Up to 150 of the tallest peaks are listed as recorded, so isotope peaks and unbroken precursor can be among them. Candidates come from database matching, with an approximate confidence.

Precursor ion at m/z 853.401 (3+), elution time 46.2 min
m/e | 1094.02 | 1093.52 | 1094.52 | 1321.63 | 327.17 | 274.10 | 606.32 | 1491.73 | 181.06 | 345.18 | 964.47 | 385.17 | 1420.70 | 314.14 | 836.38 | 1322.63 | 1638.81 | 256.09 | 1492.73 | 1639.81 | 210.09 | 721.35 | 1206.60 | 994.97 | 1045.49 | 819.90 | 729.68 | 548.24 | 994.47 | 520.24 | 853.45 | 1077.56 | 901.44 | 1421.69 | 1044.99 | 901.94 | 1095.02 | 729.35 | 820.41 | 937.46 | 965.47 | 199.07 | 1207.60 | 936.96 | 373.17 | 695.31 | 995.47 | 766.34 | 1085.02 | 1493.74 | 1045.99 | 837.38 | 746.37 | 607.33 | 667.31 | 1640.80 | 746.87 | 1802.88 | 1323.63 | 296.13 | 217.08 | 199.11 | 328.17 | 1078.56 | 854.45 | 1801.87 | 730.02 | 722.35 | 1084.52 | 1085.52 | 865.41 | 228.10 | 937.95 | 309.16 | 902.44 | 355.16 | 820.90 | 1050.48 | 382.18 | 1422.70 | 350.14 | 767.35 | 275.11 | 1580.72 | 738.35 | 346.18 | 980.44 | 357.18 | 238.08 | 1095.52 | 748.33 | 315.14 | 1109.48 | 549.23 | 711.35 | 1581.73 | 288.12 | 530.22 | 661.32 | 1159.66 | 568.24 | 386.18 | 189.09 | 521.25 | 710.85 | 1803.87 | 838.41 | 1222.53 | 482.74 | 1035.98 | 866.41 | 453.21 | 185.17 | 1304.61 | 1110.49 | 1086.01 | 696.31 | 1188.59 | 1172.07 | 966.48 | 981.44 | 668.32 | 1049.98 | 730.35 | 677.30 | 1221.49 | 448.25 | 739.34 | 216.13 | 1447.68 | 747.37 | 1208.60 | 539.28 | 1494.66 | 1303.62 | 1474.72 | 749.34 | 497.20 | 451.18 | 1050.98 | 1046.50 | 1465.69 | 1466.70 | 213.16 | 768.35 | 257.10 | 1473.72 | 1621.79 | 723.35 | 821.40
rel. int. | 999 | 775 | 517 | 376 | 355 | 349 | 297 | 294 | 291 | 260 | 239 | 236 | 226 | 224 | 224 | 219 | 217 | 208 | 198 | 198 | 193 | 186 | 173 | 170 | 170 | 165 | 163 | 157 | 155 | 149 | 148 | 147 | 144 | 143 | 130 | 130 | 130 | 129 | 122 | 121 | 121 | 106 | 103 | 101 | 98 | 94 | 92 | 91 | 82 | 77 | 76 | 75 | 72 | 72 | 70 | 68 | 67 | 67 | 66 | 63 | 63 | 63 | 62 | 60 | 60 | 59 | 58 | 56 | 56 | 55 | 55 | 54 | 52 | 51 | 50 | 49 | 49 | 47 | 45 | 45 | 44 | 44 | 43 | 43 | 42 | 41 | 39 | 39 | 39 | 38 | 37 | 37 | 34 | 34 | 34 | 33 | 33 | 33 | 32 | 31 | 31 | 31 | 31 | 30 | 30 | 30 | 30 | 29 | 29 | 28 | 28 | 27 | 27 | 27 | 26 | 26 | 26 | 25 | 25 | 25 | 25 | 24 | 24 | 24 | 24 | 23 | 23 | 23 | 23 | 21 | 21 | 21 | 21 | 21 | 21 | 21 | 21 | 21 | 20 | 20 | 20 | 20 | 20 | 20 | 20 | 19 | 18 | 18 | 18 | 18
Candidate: ESGVPTDAYFAVDEIKDDGTTTAR (high, 99%)
Mods: none | Elemental formula: C109H168N28O43 | Bond coverage: 18 of 23 | Protein: MPN domain-containing protein (FUG_LOCUS296858, A0A2H3H4D1) | Location: 137-160 | Organism: Gibberella zeae | Observed mass: 2557.181 Da | Order not fixed by the main ion series: E1-S2, G19-T20, T21-R24
Peaks accounted for:
448.25: y4
606.32: y6 +GT
721.35: y7 +D
836.38: y8 +D
964.47: y9 +K
482.74: y9++
1077.56: y10 +I
539.28: y10++
1206.60: y11 +E
1321.63: y12 +D
661.32: y12++
1420.70: y13 +V
710.85: y13++
1491.73: y14 +A
746.37: y14++
1638.81: y15 +F
819.90: y15++
1801.87: y16 +Y
901.44: y16++
936.96: y17++ +A
994.47: y18++ +D
1044.99: y19++ +T
1093.52: y20++ +P
217.08: b2 +ES
274.10: b3 +G
373.17: b4 +V
1188.59: y11-H2O
1303.62: y12-H2O
1304.61: y12-NH3
1473.72: y14-H2O
1474.72: y14-NH3
1035.98: y19-H2O++
1084.52: y20-H2O++
1085.02: y20-NH3++
199.07: b2-H2O
256.09: b3-H2O
355.16: b4-H2O
189.09: a2
345.18: a4
199.11: internal PT
288.12: internal TDA
296.13: internal PTD-H2O
314.14: internal PTD
350.14: internal DAY
382.18: internal AYF
385.17: internal PTDA
451.18: internal TDAY
453.21: internal AYFA
497.20: internal DAYF
548.24: internal PTDAY
695.31: internal PTDAYF
257.10: b3-H2O 13C
275.11: b3 13C
315.14: internal PTD 13C
346.18: a4 13C
386.18: internal PTDA 13C
607.33: y6 13C
696.31: internal PTDAYF 13C
722.35: y7 13C
723.35: y7 13C2
746.87: y14++ 13C
747.37: y14++ 13C2
820.41: y15++ 13C
820.90: y15++ 13C2
821.40: y15++ 13C3
837.38: y8 13C
901.94: y16++ 13C
902.44: y16++ 13C2
937.46: y17++ 13C
937.95: y17++ 13C2
965.47: y9 13C
966.48: y9 13C2
994.97: y18++ 13C
995.47: y18++ 13C2
1045.49: y19++ 13C
1045.99: y19++ 13C2
1046.50: y19++ 13C3
1078.56: y10 13C
1085.52: y20-NH3++ 13C
1086.01: y20-NH3++ 13C2
1094.02: y20++ 13C
1094.52: y20++ 13C2
1095.02: y20++ 13C3
1207.60: y11 13C
1208.60: y11 13C2
1322.63: y12 13C
1323.63: y12 13C2
1421.69: y13 13C
1422.70: y13 13C2
1492.73: y14 13C
1493.74: y14 13C2
1639.81: y15 13C
1640.80: y15 13C2
1802.88: y16 13C
1803.87: y16 13C2

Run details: Source species: Fusarium graminearum. Sample details: extract: stress granule-enriched fraction. Cleaved with trypsin. Instrument = Q Exactive.